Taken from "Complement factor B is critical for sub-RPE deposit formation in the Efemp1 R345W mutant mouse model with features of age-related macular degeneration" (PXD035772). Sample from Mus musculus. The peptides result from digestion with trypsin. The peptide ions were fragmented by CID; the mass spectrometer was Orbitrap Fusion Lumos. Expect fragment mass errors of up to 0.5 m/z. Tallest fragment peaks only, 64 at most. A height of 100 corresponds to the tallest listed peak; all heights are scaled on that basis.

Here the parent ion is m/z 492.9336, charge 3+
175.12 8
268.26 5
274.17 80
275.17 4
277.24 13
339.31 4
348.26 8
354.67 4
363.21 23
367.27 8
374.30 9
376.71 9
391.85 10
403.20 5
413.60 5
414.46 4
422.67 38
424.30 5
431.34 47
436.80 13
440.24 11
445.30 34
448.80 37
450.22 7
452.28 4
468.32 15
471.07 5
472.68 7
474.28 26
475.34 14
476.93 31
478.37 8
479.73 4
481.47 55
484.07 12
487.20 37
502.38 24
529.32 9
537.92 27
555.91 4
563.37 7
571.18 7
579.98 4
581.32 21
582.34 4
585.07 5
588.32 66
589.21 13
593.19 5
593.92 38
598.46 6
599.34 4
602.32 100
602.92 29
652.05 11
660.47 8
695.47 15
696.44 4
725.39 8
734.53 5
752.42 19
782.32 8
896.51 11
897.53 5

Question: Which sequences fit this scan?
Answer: (tmt)-HTINGHNAEVR (confidence 0.99)

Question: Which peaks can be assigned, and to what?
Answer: 175.12 (y1+) | 274.17 (y2+) | 348.26 (b4++) | 363.21 (y6++) | 367.27 (b1+) | 376.71 (b5++) | 391.85 (y7++) | 403.20 (y3+) | 445.30 (b6++) | 448.80 (y8++) | 450.22 (b2-H2O+) | 468.32 (b2+) | 474.28 (y4+) | 487.20 (precursor-H2O+++) | 502.38 (b7++) | 537.92 (b8++) | 555.91 (y10++) | 563.37 (b3-H2O+) | 581.32 (b3+) | 582.34 (b3+ isotope) | 588.32 (y5+) | 589.21 (y5+ isotope) | 602.32 (b9++) | 652.05 (b10++) | 695.47 (b4+) | 696.44 (b4+ isotope) | 725.39 (y6+) | 752.42 (b5+) | 782.32 (y7+) | 896.51 (y8+) | 897.53 (y8+ isotope)

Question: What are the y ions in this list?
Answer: y1, y2, y3, y4, y5, y6, y7, y8 and y10.

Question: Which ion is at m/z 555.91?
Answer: For m/z 555.91, the assignment is y10++: the last 10 residues (TINGHNAEVR), charge 2+.